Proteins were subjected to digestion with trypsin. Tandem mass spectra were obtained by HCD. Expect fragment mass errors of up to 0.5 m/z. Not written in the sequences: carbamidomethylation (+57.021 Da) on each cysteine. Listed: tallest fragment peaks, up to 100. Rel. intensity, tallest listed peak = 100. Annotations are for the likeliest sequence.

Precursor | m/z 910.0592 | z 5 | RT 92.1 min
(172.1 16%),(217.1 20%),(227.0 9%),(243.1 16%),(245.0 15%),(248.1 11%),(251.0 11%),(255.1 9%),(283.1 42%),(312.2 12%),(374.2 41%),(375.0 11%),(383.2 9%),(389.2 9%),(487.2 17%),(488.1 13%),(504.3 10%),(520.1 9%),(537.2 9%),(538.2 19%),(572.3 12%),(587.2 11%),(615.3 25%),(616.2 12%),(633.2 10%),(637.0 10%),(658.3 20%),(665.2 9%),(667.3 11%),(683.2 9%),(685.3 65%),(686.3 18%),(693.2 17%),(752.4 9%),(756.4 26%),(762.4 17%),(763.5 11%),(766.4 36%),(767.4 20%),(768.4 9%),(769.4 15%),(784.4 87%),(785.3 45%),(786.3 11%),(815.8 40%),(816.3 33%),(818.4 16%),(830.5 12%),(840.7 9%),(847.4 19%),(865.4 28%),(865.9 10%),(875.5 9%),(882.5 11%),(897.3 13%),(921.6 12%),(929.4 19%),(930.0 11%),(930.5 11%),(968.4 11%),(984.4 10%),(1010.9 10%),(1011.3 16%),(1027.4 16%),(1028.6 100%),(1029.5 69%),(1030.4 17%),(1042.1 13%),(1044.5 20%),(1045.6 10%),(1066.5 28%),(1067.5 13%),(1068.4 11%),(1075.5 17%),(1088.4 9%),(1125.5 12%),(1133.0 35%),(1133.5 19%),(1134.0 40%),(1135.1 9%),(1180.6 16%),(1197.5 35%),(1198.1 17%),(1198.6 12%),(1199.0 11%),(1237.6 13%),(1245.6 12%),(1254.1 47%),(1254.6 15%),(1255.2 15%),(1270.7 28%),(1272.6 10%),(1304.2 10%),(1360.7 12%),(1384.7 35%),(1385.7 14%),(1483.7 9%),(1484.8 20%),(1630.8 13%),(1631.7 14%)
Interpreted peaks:
312.2 → y2+
383.2 → y3+
538.2 → b5+
658.3 → y5+
667.3 → b6-H2O+
685.3 → b6+
686.3 → b6+ isotope
756.4 → a7+
766.4 → b7-H2O+
767.4 → b7-H2O+ isotope
784.4 → b7+
785.3 → b7+ isotope
815.8 → y13++
818.4 → y6+
865.4 → y14++
1028.6 → y8+
1029.5 → y8+ isotope
1066.5 → b10+
1067.5 → b10+ isotope
1075.5 → y17++
1197.5 → y19++
1254.1 → y20++
1270.7 → y10+
1384.7 → y11+
1385.7 → y11+ isotope
1483.7 → y12+
1630.8 → y13+
1631.7 → y13+ isotope
Rank 1: LHTDAFVPGQPFELQFLVLEN[Deamidated]EYQVFVNNKPICQFAHR [probable]; else LHTDAFVPGQPFELQFLVLENEYQVFVN[Deamidated]NKPICQFAHR [outside chance]
Same sequence; the site is what is uncertain.
Mods: deamidation on N21 | Molecular formula: C211H309N53O58S | Mass error: +0.4 ppm | Intensity explained: 46% | Bonds covered: 17 of 37 | Precursor neutral mass: 4545.260 Da | Stretches of unproven order: L1-A5, P8-Q10, P11-V18, E20-N21, E22-Q24, N29-K30, P31-I32, Q34-F35, H37-R38